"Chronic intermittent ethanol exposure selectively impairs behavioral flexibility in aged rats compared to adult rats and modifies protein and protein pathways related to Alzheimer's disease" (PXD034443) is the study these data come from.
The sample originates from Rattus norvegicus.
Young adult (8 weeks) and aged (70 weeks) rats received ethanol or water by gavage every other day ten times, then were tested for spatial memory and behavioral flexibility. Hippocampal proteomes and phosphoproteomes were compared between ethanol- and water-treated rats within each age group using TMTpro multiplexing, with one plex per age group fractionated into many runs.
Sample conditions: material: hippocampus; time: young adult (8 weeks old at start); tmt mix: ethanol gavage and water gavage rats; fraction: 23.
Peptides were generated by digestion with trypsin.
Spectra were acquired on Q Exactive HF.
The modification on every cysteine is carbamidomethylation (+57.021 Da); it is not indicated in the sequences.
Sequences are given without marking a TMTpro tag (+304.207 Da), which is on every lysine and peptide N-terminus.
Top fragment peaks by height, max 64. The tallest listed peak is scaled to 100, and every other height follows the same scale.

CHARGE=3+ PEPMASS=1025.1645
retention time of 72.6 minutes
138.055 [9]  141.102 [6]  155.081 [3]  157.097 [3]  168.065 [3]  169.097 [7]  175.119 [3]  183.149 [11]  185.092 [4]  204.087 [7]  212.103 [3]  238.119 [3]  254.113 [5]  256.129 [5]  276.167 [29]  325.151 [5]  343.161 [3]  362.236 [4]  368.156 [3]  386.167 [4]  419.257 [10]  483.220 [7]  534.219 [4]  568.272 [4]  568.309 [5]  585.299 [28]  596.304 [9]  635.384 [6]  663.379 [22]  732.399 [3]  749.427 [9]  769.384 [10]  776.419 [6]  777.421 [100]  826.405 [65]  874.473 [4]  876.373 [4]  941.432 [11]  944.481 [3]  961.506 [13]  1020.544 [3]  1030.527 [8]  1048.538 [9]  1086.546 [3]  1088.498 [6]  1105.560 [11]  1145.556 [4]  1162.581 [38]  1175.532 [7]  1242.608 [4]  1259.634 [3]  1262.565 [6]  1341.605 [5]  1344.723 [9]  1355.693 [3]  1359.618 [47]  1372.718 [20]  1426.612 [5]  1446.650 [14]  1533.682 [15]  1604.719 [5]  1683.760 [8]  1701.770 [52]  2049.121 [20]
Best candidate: GGPFNPSSGGPLPASSPSSFDGPSPPDTR
Estimated confidence: 99%
Elemental formula: C128[13C]7H202N34[15N]2O46; Calculated mass: 3072.4749 Da; Matched intensity: 87%; Backbone bonds with an ion: 24 of 28; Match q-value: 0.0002; Protein: SH3 and multiple ankyrin repeat domains protein 1 (Shank1, Q9WV48)
Annotation:
- 141.102: int(PA-CO)
- 155.081: int(GP)
- 157.097: int(PS-CO)
- 169.097: int(PA)
- 175.119: y1
- 185.092: int(PS)
- 212.103: int(NP)
- 238.119: int(PAS-H2O)
- 256.129: int(PAS)
- 276.167: y2
- 343.161: int(PASS)
- 362.236: b1
- 386.167: int(NPSS)
- 419.257: b2
- 483.220: int(PSSGGP)
- 534.219: int(PSSFD)
- 568.272: y5-NH3
- 585.299: y5
- 635.384: a4
- 663.379: b4
- 749.427: a5
- 769.384: y7
- 777.421: b5
- 826.405: y8
- 874.473: b6
- 941.432: y9
- 944.481: b7-NH3
- 961.506: b7
- 1020.544: a8
- 1030.527: b8-H2O
- 1048.538: b8
- 1088.498: y10
- 1105.560: b9
- 1145.556: b10-NH3
- 1162.581: b10
- 1175.532: y11
- 1242.608: b11-NH3
- 1259.634: b11
- 1262.565: y12
- 1341.605: y13-H2O
- 1344.723: a12
- 1355.693: b12-NH3
- 1359.618: y13
- 1372.718: b12
- 1446.650: y14
- 1533.682: y15
- 1604.719: y16
- 1683.760: y17-H2O
- 1701.770: y17